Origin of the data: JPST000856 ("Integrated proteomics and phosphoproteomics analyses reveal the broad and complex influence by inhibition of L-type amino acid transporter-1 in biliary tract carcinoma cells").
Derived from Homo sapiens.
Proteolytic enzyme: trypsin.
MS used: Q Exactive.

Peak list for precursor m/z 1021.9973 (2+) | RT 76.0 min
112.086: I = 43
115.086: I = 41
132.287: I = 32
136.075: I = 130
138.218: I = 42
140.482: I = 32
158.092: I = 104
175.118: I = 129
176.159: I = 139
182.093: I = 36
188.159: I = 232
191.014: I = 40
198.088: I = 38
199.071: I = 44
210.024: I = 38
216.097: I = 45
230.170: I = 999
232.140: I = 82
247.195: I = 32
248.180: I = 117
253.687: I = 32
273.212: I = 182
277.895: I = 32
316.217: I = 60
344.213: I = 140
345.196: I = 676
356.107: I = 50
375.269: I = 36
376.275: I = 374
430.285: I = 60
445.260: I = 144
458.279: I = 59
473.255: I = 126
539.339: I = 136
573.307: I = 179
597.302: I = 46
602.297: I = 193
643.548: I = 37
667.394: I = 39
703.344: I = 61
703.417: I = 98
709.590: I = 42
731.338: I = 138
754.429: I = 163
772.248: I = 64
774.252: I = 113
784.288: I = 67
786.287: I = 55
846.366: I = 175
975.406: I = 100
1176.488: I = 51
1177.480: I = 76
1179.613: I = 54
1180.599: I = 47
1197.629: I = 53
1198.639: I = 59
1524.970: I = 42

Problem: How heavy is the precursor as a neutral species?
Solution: Multiplying (m/z − 1.00728) by 2 gives a neutral mass of 2041.980 Da.

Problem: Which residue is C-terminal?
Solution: K (lysine).

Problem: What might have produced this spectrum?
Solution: [TMT6plex]-NEEEN[Deamidated]ENSISQYK[TMT6plex], probability 0.99

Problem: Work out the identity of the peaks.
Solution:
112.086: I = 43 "n/a"
115.086: I = 41 "n/a"
132.287: I = 32 "n/a"
136.075: I = 130 "immonium Y"
138.218: I = 42 "n/a"
140.482: I = 32 "n/a"
158.092: I = 104 "n/a"
175.118: I = 129 "n/a"
176.159: I = 139 "n/a"
182.093: I = 36 "n/a"
188.159: I = 232 "n/a"
191.014: I = 40 "n/a"
198.088: I = 38 "n/a"
199.071: I = 44 "n/a"
210.024: I = 38 "n/a"
216.097: I = 45 "n/a"
230.170: I = 999 "intact tag"
232.140: I = 82 "n/a"
247.195: I = 32 "n/a"
248.180: I = 117 "n/a"
253.687: I = 32 "n/a"
273.212: I = 182 "n/a"
277.895: I = 32 "n/a"
316.217: I = 60 "a1"
344.213: I = 140 "b1"
345.196: I = 676 "n/a"
356.107: I = 50 "n/a"
375.269: I = 36 "n/a"
376.275: I = 374 "y1"
430.285: I = 60 "n/a"
445.260: I = 144 "a2"
458.279: I = 59 "n/a"
473.255: I = 126 "b2"
539.339: I = 136 "y2"
573.307: I = 179 "n/a"
597.302: I = 46 "n/a"
602.297: I = 193 "b3"
643.548: I = 37 "n/a"
667.394: I = 39 "y3"
703.344: I = 61 "a4"
703.417: I = 98 "n/a"
709.590: I = 42 "n/a"
731.338: I = 138 "b4"
754.429: I = 163 "y4"
772.248: I = 64 "n/a"
774.252: I = 113 "n/a"
784.288: I = 67 "n/a"
786.287: I = 55 "n/a"
846.366: I = 175 "b5"
975.406: I = 100 "b6"
1176.488: I = 51 "b8"
1177.480: I = 76 "n/a"
1179.613: I = 54 "y8-H2O"
1180.599: I = 47 "y8-NH3"
1197.629: I = 53 "y8"
1198.639: I = 59 "y8 13C"
1524.970: I = 42 "n/a"

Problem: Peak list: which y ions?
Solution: y1, y2, y3, y4 and y8.

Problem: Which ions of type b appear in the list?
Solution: b1, b2, b3, b4, b5, b6 and b8.

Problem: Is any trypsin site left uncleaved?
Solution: None were missed.